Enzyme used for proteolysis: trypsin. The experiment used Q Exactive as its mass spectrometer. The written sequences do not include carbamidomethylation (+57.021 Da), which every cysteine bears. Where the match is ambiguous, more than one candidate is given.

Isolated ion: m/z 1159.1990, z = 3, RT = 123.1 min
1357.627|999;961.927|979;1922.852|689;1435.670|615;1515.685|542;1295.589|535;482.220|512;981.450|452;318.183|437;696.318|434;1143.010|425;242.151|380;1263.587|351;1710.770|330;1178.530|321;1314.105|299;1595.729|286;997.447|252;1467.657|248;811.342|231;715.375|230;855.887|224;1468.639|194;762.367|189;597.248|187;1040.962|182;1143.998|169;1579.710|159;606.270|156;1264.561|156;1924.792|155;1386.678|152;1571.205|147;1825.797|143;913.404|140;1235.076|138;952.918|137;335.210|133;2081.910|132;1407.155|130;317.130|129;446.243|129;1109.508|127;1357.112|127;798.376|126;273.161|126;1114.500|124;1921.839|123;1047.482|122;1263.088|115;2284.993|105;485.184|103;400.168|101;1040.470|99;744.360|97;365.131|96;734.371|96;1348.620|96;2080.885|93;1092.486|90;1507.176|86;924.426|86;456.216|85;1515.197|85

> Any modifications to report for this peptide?
Yes, as follows: deamidation on N18.

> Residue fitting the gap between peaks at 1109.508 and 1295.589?
Gap: 186.081 | Match: tryptophan (W) | Residue mass: 186.079

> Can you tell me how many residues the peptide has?
The peptide has 32 residues.

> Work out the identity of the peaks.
{"internal-LQ": 242.15, "internal-CGV": 317.13, "b3": 318.18, "b4": 446.24, "internal-PN[+0.9840]DK": 456.22, "y3": 482.22, "y4": 597.25, "b5": 606.27, "y5": 696.32, "a7": 734.37, "b7-H2O": 744.36, "b7": 762.37, "y13++": 798.38, "y6": 811.34, "y14++": 855.89, "y15++": 913.40, "y7": 924.43, "y16-H2O++": 952.92, "y16++": 961.93, "y8": 981.45, "y17++": 997.45, "y18++": 1040.96, "y9-NH3": 1092.49, "y9": 1109.51, "y19++": 1114.50, "y20++": 1143.01, "y21++": 1178.53, "y22++": 1235.08, "y23++": 1263.59, "y10": 1295.59, "y24++": 1314.11, "y25-H2O++": 1348.62, "y25++": 1357.63, "y26++": 1407.16, "y27++": 1435.67, "y12": 1467.66, "y28-NH3++": 1507.18, "y28++": 1515.69, "b30++": 1571.21, "y29++": 1579.71, "y13": 1595.73, "y14": 1710.77, "y15": 1825.80, "y16": 1922.85, "y18": 2080.89, "y20": 2284.99}

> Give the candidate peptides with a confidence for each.
GFLQCGVSTGLAGFSAPN[+0.9840]DKGDWQGLDVDFCR - 0.99